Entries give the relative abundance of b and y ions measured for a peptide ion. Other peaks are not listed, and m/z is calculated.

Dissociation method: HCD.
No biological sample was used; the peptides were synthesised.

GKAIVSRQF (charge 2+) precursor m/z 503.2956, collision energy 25
• 166.086   7% = y1+
• 186.124   52% = b2+
• 257.161   17% = b3+
• 294.145   3% = y2+
• 370.245   21% = b4+
• 420.756   12% = b8++
• 450.246   3% = y3+
• 469.313   10% = b5+
• 474.785   3% = y8++
• 537.278   32% = y4+
• 636.346   66% = y5+
• 712.446   4% = b7+
• 749.430   49% = y6+
• 820.468   100% = y7+

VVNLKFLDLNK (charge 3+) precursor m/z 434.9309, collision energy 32
• 147.113   44% = y1+
• 199.144   49% = b2+
• 245.137   2% = y4++
• 261.156   71% = y2+
• 301.679   1% = y5++
• 313.187   15% = b3+
• 374.240   55% = y3+
• 426.271   3% = b4+
• 439.261   36% = y7++
• 465.276   1% = b8++
• 489.267   54% = y4+
• 495.803   18% = y8++
• 552.824   61% = y9++
• 602.351   86% = y5+
• 602.358   86% = y10++
• 701.434   4% = b6+
• 749.419   100% = y6+
• 877.514   56% = y7+
• 929.545   1% = b8+
• 990.598   11% = y8+
• 1104.641   2% = y9+

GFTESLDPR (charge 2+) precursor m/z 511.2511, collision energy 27
• 175.119   2% = y1+
• 205.097   9% = b2+
• 272.172   100% = y2+
• 306.145   7% = b3+
• 387.199   3% = y3+
• 409.206   3% = y7++
• 435.187   1% = b4+
• 482.740   1% = y8++
• 500.283   4% = y4+
• 522.219   1% = b5+
• 587.315   23% = y5+
• 635.304   1% = b6+
• 716.357   13% = y6+
• 750.330   1% = b7+
• 817.405   19% = y7+

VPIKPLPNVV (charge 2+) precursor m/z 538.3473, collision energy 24
• 118.086   3% = y1+
• 197.128   8% = b2+
• 217.155   10% = y2+
• 310.213   3% = b3+
• 331.198   1% = y3+
• 373.252   2% = b7++
• 428.250   10% = y4+
• 430.274   45% = b8++
• 438.307   4% = b4+
• 440.287   1% = y8++
• 479.808   100% = b9++
• 488.813   70% = y9++
• 535.360   1% = b5+
• 638.387   6% = y6+
• 648.444   13% = b6+
• 745.497   2% = b7+
• 766.482   6% = y7+
• 859.540   32% = b8+
• 879.566   13% = y8+
• 958.608   7% = b9+
• 976.619   7% = y9+

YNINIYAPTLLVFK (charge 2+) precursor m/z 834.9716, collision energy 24
• 147.113   1% = y1+
• 278.114   67% = b2+
• 294.181   8% = y2+
• 391.198   21% = b3+
• 393.250   5% = y3+
• 409.263   1% = y7++
• 444.781   1% = y8++
• 505.241   29% = b4+
• 506.334   4% = y4+
• 582.855   1% = y10++
• 618.325   31% = b5+
• 619.418   1% = y5+
• 639.876   1% = y11++
• 696.419   2% = y12++
• 720.465   1% = y6+
• 781.388   5% = b6+
• 817.518   38% = y7+
• 852.425   5% = b7+
• 888.555   36% = y8+
• 949.478   1% = b8+
• 1050.526   1% = b9+
• 1051.619   100% = y9+
• 1163.609   1% = b10+
• 1164.703   17% = y10+
• 1276.694   1% = b11+
• 1278.746   30% = y11+
• 1375.762   1% = b12+
• 1391.830   8% = y12+
• 1505.873   1% = y13+

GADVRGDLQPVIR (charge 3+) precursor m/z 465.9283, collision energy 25
• 129.066   8% = b2+
• 175.119   3% = y1+
• 242.666   20% = y4++
• 244.093   3% = b3+
• 288.203   3% = y2+
• 336.159   2% = b7++
• 343.161   1% = b4+
• 387.271   4% = y3+
• 392.701   10% = b8++
• 456.730   4% = b9++
• 484.324   100% = y4+
• 499.262   2% = b5+
• 505.257   1% = b10++
• 527.312   2% = y9++
• 556.284   1% = b6+
• 576.846   5% = y10++
• 612.383   2% = y5+
• 634.359   21% = y11++
• 671.311   11% = b7+
• 784.395   25% = b8+
• 912.453   10% = b9+

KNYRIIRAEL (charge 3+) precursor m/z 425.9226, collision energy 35
• 132.102   6% = y1+
• 136.074   4% = imm(Y)
• 261.145   1% = y2+
• 281.658   1% = b4++
• 332.182   1% = y3+
• 338.200   1% = b5++
• 357.729   1% = y6++
• 394.742   1% = b6++
• 406.208   1% = b3+
• 435.780   2% = y7++
• 472.793   1% = b7++
• 488.283   6% = y4+
• 508.312   1% = b8++
• 517.311   20% = y8++
• 572.833   1% = b9++
• 574.333   100% = y9++
• 601.367   5% = y5+
• 714.451   4% = y6+
• 788.478   1% = b6+

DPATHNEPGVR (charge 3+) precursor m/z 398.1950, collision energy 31
• 175.119   30% = y1+
• 213.087   10% = b2+
• 214.634   22% = y4++
• 331.209   28% = y3+
• 404.707   42% = y7++
• 428.262   100% = y4+
• 455.230   20% = y8++
• 490.749   27% = y9++
• 539.275   11% = y10++
• 557.304   13% = y5+
• 671.347   35% = y6+

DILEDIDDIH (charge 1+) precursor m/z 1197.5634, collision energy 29
• 156.077   89% = y1+
• 229.118   41% = b2+
• 269.161   66% = y2+
• 342.202   49% = b3+
• 384.188   41% = y3+
• 471.245   45% = b4+
• 499.215   66% = y4+
• 586.272   100% = b5+
• 612.299   45% = y5+
• 699.356   59% = b6+
• 727.326   35% = y6+
• 814.383   24% = b7+
• 856.368   18% = y7+
• 929.410   76% = b8+
• 969.452   21% = y8+
• 1042.494   20% = b9+
• 1082.536   13% = y9+

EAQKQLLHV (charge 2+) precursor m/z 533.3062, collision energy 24
• 201.087   5% = b2+
• 255.145   41% = y2+
• 329.146   7% = b3+
• 368.229   8% = y3+
• 433.266   15% = y7++
• 468.785   21% = y8++
• 474.767   100% = b8++
• 481.313   11% = y4+
• 609.372   13% = y5+
• 737.467   13% = y6+
• 811.467   25% = b7+